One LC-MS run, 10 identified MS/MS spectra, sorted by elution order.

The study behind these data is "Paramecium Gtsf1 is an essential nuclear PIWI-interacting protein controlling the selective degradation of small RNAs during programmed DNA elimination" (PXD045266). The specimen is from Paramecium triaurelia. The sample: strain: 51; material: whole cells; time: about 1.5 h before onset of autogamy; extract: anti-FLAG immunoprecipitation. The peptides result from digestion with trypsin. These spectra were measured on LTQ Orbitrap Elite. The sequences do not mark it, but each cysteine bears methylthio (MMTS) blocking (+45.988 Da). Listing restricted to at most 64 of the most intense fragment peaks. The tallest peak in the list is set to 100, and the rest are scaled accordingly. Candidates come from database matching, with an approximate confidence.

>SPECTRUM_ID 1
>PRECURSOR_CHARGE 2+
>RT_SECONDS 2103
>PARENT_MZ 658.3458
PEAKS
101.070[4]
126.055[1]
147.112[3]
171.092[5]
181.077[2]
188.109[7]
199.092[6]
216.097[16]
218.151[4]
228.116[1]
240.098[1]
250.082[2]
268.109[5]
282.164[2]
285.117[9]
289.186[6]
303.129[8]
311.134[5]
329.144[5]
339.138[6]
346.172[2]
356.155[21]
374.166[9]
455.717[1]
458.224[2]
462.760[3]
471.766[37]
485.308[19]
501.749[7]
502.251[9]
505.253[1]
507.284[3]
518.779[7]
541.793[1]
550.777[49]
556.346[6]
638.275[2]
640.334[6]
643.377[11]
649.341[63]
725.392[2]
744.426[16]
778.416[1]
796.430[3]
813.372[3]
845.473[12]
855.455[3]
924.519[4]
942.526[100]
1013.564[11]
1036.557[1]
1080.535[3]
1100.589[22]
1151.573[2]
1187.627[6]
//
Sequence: QSSAPTTSAPVAAK
Match probability: 0.99
Modifications: none
Calculated monoisotopic mass: 1314.6779 Da
Ions assigned: 147.112 y1 +K, 218.151 y2 +A, 289.186 y3 +A, 485.308 y5 +PV, 556.346 y6 +A, 643.377 y7 +S, 744.426 y8 +T, 845.473 y9 +T, 942.526 y10 +P, 471.766 y10^2, 1013.564 y11 +A, 507.284 y11^2, 1100.589 y12 +S, 1187.627 y13 +S, 216.097 b2 +QS, 303.129 b3 +S, 374.166 b4 +A, 924.519 y10-18, 462.760 y10-18^2, 541.793 y12-18^2, 285.117 b3-18, 356.155 b4-18, 813.372 b9-18, 1080.535 b12-18, 1151.573 b13-18, 101.070 a1, 346.172 a4, 649.341 prec-18^2, 458.224 internal PTTSA

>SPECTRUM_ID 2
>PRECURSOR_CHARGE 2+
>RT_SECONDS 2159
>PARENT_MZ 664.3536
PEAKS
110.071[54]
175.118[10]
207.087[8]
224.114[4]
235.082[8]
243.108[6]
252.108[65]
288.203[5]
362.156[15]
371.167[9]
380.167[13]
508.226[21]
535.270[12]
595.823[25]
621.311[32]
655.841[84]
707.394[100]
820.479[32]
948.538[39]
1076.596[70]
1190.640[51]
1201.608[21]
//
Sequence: HNQQLPNAHLR
Match probability: 0.99
Modifications: none
Calculated monoisotopic mass: 1326.6905 Da
Ions assigned: 175.118 y1 +R, 288.203 y2 +L, 707.394 y6, 820.479 y7 +L, 948.538 y8 +Q, 1076.596 y9 +Q, 1190.640 y10 +N, 595.823 y10^2, 252.108 b2 +HN, 380.167 b3 +Q, 508.226 b4 +Q, 621.311 b5 +L, 235.082 b2-17, 362.156 b3-18, 224.114 a2, 655.841 prec-17^2, 243.108 internal NQ, 371.167 internal NQQ, 110.071 imm. H

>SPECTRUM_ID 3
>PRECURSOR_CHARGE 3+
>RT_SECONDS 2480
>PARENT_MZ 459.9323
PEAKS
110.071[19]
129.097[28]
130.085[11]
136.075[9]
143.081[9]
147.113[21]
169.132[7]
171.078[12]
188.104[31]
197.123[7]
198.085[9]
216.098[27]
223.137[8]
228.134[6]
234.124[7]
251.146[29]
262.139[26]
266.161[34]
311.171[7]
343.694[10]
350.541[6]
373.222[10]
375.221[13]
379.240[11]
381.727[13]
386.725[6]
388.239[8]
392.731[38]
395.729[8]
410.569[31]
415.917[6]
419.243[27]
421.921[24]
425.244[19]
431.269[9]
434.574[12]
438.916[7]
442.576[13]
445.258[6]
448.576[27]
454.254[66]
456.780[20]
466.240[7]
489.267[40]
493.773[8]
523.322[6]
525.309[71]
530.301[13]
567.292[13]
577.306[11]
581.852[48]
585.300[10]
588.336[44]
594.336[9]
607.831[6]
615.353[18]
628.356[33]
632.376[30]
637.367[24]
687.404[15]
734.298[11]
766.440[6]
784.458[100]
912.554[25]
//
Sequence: NTLHKPVVNIDK
Match probability: 0.99
Modifications: none
Calculated monoisotopic mass: 1376.7776 Da
Ions assigned: 147.113 y1 +K, 262.139 y2 +D, 375.221 y3 +I, 489.267 y4 +N, 588.336 y5 +V, 687.404 y6 +V, 784.458 y7 +P, 392.731 y7^2, 912.554 y8 +K, 456.780 y8^2, 525.309 y9^2 +H, 350.541 y9^3, 581.852 y10^2 +L, 388.239 y10^3, 632.376 y11^2 +T, 421.921 y11^3, 216.098 b2 +NT, 466.240 b4 +LH, 594.336 b5 +K, 395.729 b7^2 +PV, 130.085 y1-17, 766.440 y7-18, 198.085 b2-18, 311.171 b3-18, 577.306 b5-17, 386.725 b7-18^2, 493.773 b9-17^2, 607.831 b11-17^2, 188.104 a2, 454.254 prec-17^3, 228.134 internal NI, 266.161 internal HK, 523.322 internal PVVNI, 110.071 imm. H

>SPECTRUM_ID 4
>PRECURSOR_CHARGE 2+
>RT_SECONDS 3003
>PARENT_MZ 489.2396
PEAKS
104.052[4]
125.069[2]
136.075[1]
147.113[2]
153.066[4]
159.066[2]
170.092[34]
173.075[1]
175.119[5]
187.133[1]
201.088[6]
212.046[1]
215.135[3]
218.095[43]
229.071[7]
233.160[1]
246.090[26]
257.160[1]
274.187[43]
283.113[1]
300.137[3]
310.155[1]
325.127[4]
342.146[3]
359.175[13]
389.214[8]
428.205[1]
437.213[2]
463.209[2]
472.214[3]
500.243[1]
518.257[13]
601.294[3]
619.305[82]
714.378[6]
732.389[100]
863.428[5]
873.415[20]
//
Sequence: NMLTEDVR
Match probability: 0.99
Modifications: none
Calculated monoisotopic mass: 976.4648 Da
Ions assigned: 175.119 y1 +R, 274.187 y2 +V, 389.214 y3 +D, 518.257 y4 +E, 619.305 y5 +T, 310.155 y5^2, 732.389 y6 +L, 863.428 y7 +M, 246.090 b2 +NM, 359.175 b3 +L, 257.160 y2-17, 500.243 y4-18, 601.294 y5-18, 714.378 y6-18, 342.146 b3-17, 218.095 a2, 104.052 imm. M

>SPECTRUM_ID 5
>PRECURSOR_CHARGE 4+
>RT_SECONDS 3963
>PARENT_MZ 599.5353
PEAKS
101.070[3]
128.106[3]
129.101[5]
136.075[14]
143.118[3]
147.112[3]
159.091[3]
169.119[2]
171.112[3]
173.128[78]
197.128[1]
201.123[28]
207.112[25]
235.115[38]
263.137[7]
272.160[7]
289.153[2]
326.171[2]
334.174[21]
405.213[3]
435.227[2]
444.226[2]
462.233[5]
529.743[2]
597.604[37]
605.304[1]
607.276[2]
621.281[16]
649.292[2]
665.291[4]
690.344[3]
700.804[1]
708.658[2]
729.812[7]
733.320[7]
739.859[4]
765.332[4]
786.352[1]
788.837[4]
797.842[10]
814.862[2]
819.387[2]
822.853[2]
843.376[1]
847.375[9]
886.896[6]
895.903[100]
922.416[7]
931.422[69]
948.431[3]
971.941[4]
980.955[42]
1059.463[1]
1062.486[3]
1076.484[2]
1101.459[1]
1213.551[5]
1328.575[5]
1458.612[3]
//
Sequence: TVAYVAPVEHDHQEEIDEWK
Match probability: 0.99
Modifications: none
Calculated monoisotopic mass: 2394.1128 Da
Ions assigned: 147.112 y1 +K, 462.233 y3 +EW, 690.344 y5 +ID, 819.387 y6 +E, 948.431 y7 +E, 1076.484 y8 +Q, 1213.551 y9 +H, 607.276 y9^2, 1328.575 y10 +D, 733.320 y11^2 +H, 797.842 y12^2 +E, 847.375 y13^2 +V, 895.903 y14^2 +P, 597.604 y14^3, 931.422 y15^2 +A, 621.281 y15^3, 980.955 y16^2 +V, 1062.486 y17^2 +Y, 708.658 y17^3, 201.123 b2 +TV, 272.160 b3 +A, 435.227 b4 +Y, 129.101 y1-18, 444.226 y3-18, 1059.463 y8-17, 529.743 y8-18^2, 788.837 y12-18^2, 886.896 y14-18^2, 922.416 y15-18^2, 971.941 y16-18^2, 173.128 a2, 143.118 internal VA-28, 171.112 internal VA, 197.128 internal PV, 263.137 internal YV, 326.171 internal PVE, 334.174 internal VAY, 405.213 internal AYVA, 101.070 imm. Q, 136.075 imm. Y, 159.091 imm. W

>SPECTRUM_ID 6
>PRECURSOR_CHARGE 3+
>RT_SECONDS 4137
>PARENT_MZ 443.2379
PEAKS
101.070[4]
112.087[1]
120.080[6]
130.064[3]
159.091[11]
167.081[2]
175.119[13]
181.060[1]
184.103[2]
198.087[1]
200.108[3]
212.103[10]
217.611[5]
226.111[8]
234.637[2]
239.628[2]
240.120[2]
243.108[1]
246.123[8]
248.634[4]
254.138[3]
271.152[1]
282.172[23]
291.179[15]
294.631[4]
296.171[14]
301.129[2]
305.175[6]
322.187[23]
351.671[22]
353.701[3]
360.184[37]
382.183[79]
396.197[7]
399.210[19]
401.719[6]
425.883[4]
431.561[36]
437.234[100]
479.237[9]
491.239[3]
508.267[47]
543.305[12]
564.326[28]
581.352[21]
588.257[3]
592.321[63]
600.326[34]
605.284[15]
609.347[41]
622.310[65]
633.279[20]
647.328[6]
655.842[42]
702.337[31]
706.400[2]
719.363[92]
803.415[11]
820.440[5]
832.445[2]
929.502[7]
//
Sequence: QNRPLPNWFR
Match probability: 0.99
Modifications: none
Calculated monoisotopic mass: 1326.6945 Da
Ions assigned: 175.119 y1 +R, 322.187 y2 +F, 508.267 y3 +W, 622.310 y4 +N, 719.363 y5 +P, 360.184 y5^2, 832.445 y6 +L, 929.502 y7 +P, 543.305 y8^2 +R, 600.326 y9^2 +N, 243.108 b2 +QN, 399.210 b3 +R, 200.108 b3^2, 248.634 b4^2 +P, 609.347 b5 +L, 305.175 b5^2, 706.400 b6 +P, 353.701 b6^2, 820.440 b7 +N, 491.239 y3-17, 246.123 y3-17^2, 605.284 y4-17, 702.337 y5-17, 351.671 y5-17^2, 382.183 b3-17, 479.237 b4-17, 239.628 b4-18^2, 240.120 b4-17^2, 592.321 b5-17, 296.171 b5-18^2, 803.415 b7-17, 401.719 b7-18^2, 101.070 a1, 581.352 a5, 437.234 prec-18^3, 212.103 internal PN, 271.152 internal NR, 301.129 internal NW, 112.087 imm. R-17, 120.080 imm. F, 159.091 imm. W

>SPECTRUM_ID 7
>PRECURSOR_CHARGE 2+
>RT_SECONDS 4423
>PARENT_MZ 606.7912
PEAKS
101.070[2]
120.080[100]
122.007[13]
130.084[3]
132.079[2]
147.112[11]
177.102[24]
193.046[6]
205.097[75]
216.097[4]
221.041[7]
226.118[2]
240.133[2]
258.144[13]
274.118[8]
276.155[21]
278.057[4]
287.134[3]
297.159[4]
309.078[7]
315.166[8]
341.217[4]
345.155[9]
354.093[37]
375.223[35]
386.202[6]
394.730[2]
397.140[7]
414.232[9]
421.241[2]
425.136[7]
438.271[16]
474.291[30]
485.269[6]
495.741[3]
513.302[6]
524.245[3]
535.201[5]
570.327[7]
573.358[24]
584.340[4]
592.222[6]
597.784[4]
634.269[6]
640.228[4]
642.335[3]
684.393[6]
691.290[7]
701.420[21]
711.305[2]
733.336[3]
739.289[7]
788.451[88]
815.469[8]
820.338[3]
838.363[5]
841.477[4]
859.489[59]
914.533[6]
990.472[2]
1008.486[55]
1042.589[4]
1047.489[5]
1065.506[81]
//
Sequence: FGCASQVVVEK
Match probability: 0.99
Modifications: only the fixed ones
Calculated monoisotopic mass: 1211.5679 Da
Ions assigned: 147.112 y1 +K, 276.155 y2 +E, 375.223 y3 +V, 474.291 y4 +V, 573.358 y5 +V, 701.420 y6 +Q, 788.451 y7 +S, 394.730 y7^2, 859.489 y8 +A, 1008.486 y9 +C, 1065.506 y10 +G, 205.097 b2 +FG, 354.093 b3 +C, 425.136 b4 +A, 640.228 b6 +SQ, 739.289 b7 +V, 838.363 b8 +V, 130.084 y1-17, 258.144 y2-18, 684.393 y6-17, 841.477 y8-18, 421.241 y8-18^2, 990.472 y9-18, 495.741 y9-18^2, 1047.489 y10-18, 820.338 b8-18, 177.102 a2, 597.784 prec-18^2, 193.046 internal CA-28, 216.097 internal SQ, 221.041 internal CA, 287.134 internal ASQ, 315.166 internal SQV, 386.202 internal ASQV, 414.232 internal SQVV, 101.070 imm. Q, 120.080 imm. F

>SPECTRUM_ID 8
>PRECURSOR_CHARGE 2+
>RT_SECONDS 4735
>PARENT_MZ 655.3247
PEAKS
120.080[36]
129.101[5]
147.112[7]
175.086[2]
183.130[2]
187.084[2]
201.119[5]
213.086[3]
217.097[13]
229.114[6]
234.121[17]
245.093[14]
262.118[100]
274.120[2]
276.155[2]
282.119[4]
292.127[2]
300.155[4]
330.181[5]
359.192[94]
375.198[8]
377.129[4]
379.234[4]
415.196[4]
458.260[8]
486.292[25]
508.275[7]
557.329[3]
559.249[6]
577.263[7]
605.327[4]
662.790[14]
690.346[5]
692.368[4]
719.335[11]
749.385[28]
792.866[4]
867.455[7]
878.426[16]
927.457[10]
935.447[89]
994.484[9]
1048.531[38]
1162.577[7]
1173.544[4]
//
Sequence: FNIGEGSFVPDK
Match probability: 0.99
Modifications: none
Calculated monoisotopic mass: 1308.6350 Da
Ions assigned: 147.112 y1 +K, 359.192 y3 +PD, 458.260 y4 +V, 605.327 y5 +F, 692.368 y6 +S, 749.385 y7 +G, 878.426 y8 +E, 935.447 y9 +G, 1048.531 y10 +I, 1162.577 y11 +N, 262.118 b2 +FN, 375.198 b3 +I, 129.101 y1-18, 245.093 b2-17, 415.196 b4-17, 234.121 a2, 213.086 internal PD, 274.120 internal GSF-18, 292.127 internal GSF, 300.155 internal IGE, 120.080 imm. F

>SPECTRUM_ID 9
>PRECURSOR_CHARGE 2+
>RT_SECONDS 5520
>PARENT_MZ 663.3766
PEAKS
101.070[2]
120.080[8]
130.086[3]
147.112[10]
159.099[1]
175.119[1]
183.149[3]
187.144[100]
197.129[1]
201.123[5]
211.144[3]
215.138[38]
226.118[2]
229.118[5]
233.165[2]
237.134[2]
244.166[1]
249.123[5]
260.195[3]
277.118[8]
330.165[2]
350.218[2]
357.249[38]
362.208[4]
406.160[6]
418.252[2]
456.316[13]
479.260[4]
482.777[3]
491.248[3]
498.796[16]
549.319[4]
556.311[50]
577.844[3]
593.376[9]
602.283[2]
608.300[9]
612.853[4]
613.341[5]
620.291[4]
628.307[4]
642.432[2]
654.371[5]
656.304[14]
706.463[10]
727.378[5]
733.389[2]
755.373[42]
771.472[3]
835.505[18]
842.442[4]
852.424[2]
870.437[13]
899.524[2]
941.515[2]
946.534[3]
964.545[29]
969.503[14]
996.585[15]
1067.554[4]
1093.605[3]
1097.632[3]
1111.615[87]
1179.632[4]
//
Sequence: TIFEELHVPIK
Match probability: 0.99
Modifications: none
Calculated monoisotopic mass: 1324.7391 Da
Ions assigned: 147.112 y1 +K, 260.195 y2 +I, 357.249 y3 +P, 456.316 y4 +V, 593.376 y5 +H, 706.463 y6 +L, 835.505 y7 +E, 418.252 y7^2, 964.545 y8 +E, 482.777 y8^2, 1111.615 y9 +F, 556.311 y9^2, 612.853 y10^2 +I, 215.138 b2 +TI, 362.208 b3 +F, 491.248 b4 +E, 620.291 b5 +E, 870.437 b7 +LH, 969.503 b8 +V, 1179.632 b10 +PI, 130.086 y1-17, 946.534 y8-18, 1093.605 y9-18, 197.129 b2-18, 602.283 b5-18, 852.424 b7-18, 187.144 a2, 842.442 a7, 654.371 prec-18^2, 183.149 internal PI-28, 211.144 internal PI, 237.134 internal HV, 249.123 internal FE-28, 277.118 internal FE, 350.218 internal LHV, 406.160 internal FEE, 479.260 internal ELHV, 120.080 imm. F

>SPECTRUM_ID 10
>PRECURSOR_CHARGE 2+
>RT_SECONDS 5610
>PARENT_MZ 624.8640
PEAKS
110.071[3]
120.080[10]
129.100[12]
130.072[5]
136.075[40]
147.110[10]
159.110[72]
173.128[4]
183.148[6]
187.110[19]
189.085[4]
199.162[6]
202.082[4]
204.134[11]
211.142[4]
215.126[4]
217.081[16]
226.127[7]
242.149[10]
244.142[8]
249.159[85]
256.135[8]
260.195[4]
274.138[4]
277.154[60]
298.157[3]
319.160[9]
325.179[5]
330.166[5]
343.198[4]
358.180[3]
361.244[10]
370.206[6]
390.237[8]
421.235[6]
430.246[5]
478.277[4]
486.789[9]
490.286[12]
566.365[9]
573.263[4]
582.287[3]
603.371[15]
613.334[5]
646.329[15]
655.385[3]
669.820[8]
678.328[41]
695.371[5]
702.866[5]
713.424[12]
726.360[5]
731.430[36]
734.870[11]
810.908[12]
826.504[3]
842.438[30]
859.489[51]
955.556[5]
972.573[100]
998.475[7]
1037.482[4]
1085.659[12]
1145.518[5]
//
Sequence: YLLQQLETIK
Match probability: 0.99
Modifications: none
Calculated monoisotopic mass: 1247.7125 Da
Ions assigned: 147.110 y1 +K, 260.195 y2 +I, 361.244 y3 +T, 490.286 y4 +E, 603.371 y5 +L, 731.430 y6 +Q, 859.489 y7 +Q, 430.246 y7^2, 972.573 y8 +L, 486.789 y8^2, 1085.659 y9 +L, 277.154 b2 +YL, 390.237 b3 +L, 129.100 y1-18, 713.424 y6-18, 478.277 y8-17^2, 249.159 a2, 242.149 internal LQ, 370.206 internal LQQ, 136.075 imm. Y